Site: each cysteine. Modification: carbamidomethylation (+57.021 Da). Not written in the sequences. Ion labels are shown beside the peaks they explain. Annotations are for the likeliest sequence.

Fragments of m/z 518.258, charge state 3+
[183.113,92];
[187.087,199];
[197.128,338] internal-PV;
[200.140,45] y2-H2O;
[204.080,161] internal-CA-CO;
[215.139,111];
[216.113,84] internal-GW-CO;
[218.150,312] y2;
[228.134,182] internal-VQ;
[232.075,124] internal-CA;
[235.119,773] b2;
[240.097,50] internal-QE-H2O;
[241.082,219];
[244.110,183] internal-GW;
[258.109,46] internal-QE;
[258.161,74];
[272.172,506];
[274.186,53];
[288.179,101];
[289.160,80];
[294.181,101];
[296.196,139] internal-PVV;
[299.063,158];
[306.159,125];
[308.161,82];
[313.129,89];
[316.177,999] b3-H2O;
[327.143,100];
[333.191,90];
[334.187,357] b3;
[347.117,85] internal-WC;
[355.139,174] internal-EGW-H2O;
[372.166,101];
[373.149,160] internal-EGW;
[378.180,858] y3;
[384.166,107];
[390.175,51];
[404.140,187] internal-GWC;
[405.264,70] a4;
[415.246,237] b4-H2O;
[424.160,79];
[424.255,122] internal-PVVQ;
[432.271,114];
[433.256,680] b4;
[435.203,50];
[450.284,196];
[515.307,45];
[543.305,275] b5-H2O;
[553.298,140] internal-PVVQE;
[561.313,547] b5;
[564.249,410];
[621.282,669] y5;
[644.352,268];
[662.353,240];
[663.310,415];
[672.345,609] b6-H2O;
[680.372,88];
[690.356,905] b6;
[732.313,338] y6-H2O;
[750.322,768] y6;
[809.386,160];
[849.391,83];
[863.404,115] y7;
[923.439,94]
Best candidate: HPVVQEIEGWCAK 0.99
PTMs: only the fixed ones
Calculated monoisotopic mass: 1551.7504 Da
Bonds covered: 9 of 12
Residues whose order the peaks leave open: H1-P2, G9-W10, A12-K13

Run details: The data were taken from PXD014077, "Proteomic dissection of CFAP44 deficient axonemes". Derived from Leishmania mexicana MHOM/GT/2001/U1103. Recorded for this sample: strain: MHOM/GT/2001/U1103 Cas9 T7; material: flagellar skeletons (axonemes) of promastigotes; genotype: parental (Cas9 T7); extract: detergent- and salt-insoluble flagellar skeleton fraction. Proteins were proteolysed with trypsin. Acquisition: HCD on Q Exactive.